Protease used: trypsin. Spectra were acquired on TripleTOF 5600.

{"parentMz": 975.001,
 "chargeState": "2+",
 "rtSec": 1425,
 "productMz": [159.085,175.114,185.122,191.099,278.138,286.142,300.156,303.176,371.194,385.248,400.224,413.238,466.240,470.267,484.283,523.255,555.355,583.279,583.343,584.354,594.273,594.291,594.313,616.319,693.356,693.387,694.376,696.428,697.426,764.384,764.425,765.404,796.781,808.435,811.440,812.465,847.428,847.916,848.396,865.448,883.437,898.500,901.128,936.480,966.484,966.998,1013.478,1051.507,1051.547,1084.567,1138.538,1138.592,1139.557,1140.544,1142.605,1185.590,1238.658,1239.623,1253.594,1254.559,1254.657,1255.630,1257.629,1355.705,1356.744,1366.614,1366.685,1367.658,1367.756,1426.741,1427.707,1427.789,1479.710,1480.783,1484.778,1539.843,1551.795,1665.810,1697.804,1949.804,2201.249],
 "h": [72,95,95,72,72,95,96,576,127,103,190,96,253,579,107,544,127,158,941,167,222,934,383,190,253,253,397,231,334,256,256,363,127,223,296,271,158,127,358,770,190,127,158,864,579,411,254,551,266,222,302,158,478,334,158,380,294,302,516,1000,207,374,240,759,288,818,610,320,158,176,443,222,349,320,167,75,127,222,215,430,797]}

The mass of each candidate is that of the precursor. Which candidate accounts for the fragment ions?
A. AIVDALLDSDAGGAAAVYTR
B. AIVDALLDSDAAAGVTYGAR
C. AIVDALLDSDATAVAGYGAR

Answer C: AIVDALLDSDATAVAGYGAR. Matched b and y fragment ions: 18 for A, 19 for B and 26 for C.

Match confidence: very high, 99%
Annotation: y1 (175.114) | b2 (185.122) | y3-NH3 (286.142) | internal-DAL (300.156) | y3 (303.176) | internal-DALL (413.238) | y4 (466.240) | b5 (470.267) | y5 (523.255) | a6 (555.355) | b6 (583.343) | b6 isotope (584.354) | y6 (594.291) | y7 (693.356) | b7 (696.428) | y8 (764.425) | b8 (811.440) | y9-H2O (847.428) | y9-NH3 (848.396) | y9 (865.448) | b9 (898.500) | y10 (936.480) | prec-NH3^2+ (966.484) | prec-NH3^2+ isotope (966.998) | b10 (1013.478) | y11 (1051.507) | b11 (1084.567) | y12 (1138.538) | b12 (1185.590) | b13-H2O (1238.658) | y13 (1253.594) | b14 (1355.705) | y14 (1366.685) | b15 (1426.741) | y15 (1479.710) | y17 (1665.810)